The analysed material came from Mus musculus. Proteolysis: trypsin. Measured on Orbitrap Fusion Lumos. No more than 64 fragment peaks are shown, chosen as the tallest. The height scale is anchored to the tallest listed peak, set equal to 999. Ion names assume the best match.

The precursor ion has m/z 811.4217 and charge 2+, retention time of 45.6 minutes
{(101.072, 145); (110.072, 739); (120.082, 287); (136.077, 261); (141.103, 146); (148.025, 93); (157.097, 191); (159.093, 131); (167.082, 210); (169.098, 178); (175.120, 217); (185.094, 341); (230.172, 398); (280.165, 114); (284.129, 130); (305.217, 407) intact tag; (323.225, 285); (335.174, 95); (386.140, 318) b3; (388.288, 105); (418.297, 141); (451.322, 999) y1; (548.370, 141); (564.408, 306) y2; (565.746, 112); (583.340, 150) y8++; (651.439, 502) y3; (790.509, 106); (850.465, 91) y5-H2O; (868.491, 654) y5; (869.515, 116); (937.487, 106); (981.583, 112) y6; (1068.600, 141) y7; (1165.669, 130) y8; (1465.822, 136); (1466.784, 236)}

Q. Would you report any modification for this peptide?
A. Yes, namely acetylation on the N-terminus, carbamidomethylation on C9 and a TMTpro tag on K12.

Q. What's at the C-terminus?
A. Residue: lysine (K).

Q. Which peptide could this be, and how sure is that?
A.
#1 [Acetyl]-MDPAPSLGC[Carbamidomethyl]SLK[TMTpro] (almost certain)

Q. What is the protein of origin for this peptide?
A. GRB2-associated and regulator of MAPK protein (Garem1, Q3UFT3), residues 1 to 12.